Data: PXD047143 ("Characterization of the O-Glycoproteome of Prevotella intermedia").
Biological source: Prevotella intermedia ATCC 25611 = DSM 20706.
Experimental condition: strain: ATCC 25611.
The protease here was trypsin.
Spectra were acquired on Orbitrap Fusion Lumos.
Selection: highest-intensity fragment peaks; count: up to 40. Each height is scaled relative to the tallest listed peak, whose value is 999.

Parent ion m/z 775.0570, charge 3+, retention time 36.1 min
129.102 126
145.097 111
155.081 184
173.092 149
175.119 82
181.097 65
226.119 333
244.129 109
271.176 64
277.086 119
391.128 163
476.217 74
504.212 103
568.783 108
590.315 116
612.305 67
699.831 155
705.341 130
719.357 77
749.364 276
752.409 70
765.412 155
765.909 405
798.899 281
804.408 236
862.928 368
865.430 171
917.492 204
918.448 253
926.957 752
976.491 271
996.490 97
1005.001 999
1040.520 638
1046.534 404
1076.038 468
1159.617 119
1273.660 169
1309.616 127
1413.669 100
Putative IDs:
1) ATAAGVQQVVFDRN[+0.9840]GYLYHGR | 98%
Modified residues: deamidation on N14
Formula: C103H155N31O31
Calculated monoisotopic mass: 2322.1505 Da
Precursor mass error: -0.6 ppm
Share of listed intensity explained: 65%
Bonds covered: 12 of 20
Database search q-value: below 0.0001
Protein match: Large ribosomal subunit protein uL18 (rplR, A0A2D3NDF7)
Protein positions: 79-99
Organism: Prevotella intermedia
Peaks accounted for:
129.102 126 unknown
145.097 111 a(2)
155.081 184 b(2)-H2O
173.092 149 b(2)
175.119 82 y(1)
181.097 65 unknown
226.119 333 b(3)-H2O
244.129 109 b(3)
271.176 64 unknown
277.086 119 unknown
391.128 163 unknown
476.217 74 unknown
504.212 103 unknown
568.783 108 y(9)^2
590.315 116 unknown
612.305 67 unknown
699.831 155 y(11)^2
705.341 130 unknown
719.357 77 unknown
749.364 276 y(12)^2
752.409 70 unknown
765.412 155 unknown
765.909 405 unknown
798.899 281 y(13)^2
804.408 236 unknown
862.928 368 y(14)^2
865.430 171 y(7)
917.492 204 unknown
918.448 253 y(15)-NH3^2
926.957 752 y(15)^2
976.491 271 y(16)^2
996.490 97 y(17)-NH3^2
1005.001 999 y(17)^2
1040.520 638 y(18)^2
1046.534 404 unknown
1076.038 468 y(19)^2
1159.617 119 unknown
1273.660 169 unknown
1309.616 127 unknown
1413.669 100 unknown